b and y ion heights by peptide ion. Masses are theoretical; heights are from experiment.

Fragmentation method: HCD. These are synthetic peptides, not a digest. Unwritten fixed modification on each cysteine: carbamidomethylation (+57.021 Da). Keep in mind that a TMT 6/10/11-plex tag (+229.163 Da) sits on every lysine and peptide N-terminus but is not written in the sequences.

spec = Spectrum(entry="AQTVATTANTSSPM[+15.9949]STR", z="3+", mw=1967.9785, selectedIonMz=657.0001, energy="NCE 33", peak_mz=[175.1190, 304.1471, 363.1987, 429.2659, 530.3136, 607.2868, 629.3820, 635.2906, 694.3188, 700.4191, 781.3509, 801.4668, 882.3986, 902.5145, 973.5516, 996.4415, 1067.4786], intensity=[16, 22, 9, 15, 64, 58, 100, 7, 48, 97, 69, 42, 43, 22, 22, 54, 13], ann=["y(1)+", "y(5)++", "y(3)+", "b(2)+", "b(3)+", "y(5)+", "b(4)+", "y(12)++", "y(6)+", "b(5)+", "y(7)+", "b(6)+", "y(8)+", "b(7)+", "b(8)+", "y(9)+", "y(10)+"])

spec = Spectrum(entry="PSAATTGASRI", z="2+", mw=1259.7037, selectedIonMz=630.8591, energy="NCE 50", peak_mz=[132.1019, 288.2030, 327.2230, 353.1981, 375.2350, 414.2550, 446.2722, 485.2921, 503.2936, 556.3292, 565.3118, 604.3413, 657.3769, 705.3890, 758.4246, 776.4261, 815.4460, 886.4832, 934.4952], intensity=[3, 10, 3, 4, 7, 58, 6, 100, 14, 92, 4, 8, 37, 5, 17, 9, 28, 6, 8], ann=["y(1)+", "y(2)+", "b(1)+", "y(7)++", "y(3)+", "b(2)+", "y(4)+", "b(3)+", "y(5)+", "b(4)+", "b(10)++", "y(6)+", "b(5)+", "y(7)+", "b(6)+", "y(8)+", "b(7)+", "b(8)+", "y(10)+"])

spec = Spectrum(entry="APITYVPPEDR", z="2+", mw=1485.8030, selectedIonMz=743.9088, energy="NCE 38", peak_mz=[175.1190, 290.1459, 301.2073, 307.1506, 398.2601, 419.1885, 511.3441, 516.2413, 612.3918, 613.2940, 712.3624, 775.4551, 874.5236, 875.4258, 976.4734, 1089.5575, 1186.6102, 1312.6986], intensity=[73, 41, 100, 1, 9, 1, 10, 6, 21, 42, 7, 23, 13, 4, 10, 2, 29, 1], ann=["y(1)+", "y(2)+", "b(1)+", "y(5)++", "b(2)+", "y(3)+", "b(3)+", "y(4)+", "b(4)+", "y(5)+", "y(6)+", "b(5)+", "b(6)+", "y(7)+", "y(8)+", "y(9)+", "y(10)+", "b(10)+"])

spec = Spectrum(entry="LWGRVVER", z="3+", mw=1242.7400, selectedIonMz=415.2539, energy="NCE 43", peak_mz=[175.1190, 304.1616, 343.2543, 371.7317, 403.2299, 451.2538, 502.2984, 529.3336, 586.3550], intensity=[100, 15, 53, 28, 27, 4, 21, 13, 12], ann=["y(1)+", "y(2)+", "b(1)+", "b(4)++", "y(3)+", "y(7)++", "y(4)+", "b(2)+", "b(3)+"])

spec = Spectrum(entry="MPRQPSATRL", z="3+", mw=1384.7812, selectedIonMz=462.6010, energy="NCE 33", peak_mz=[307.6859, 322.6899, 361.2107, 371.7152, 460.2878, 463.7576, 499.2762, 513.2961, 547.3198, 549.8000, 644.3726, 772.4312], intensity=[100, 25, 88, 38, 25, 38, 38, 25, 38, 25, 100, 25], ann=["b(3)++", "y(6)++", "b(1)+", "b(4)++", "y(4)+", "b(6)++", "b(7)++", "y(9)++", "y(5)+", "b(8)++", "y(6)+", "y(7)+"])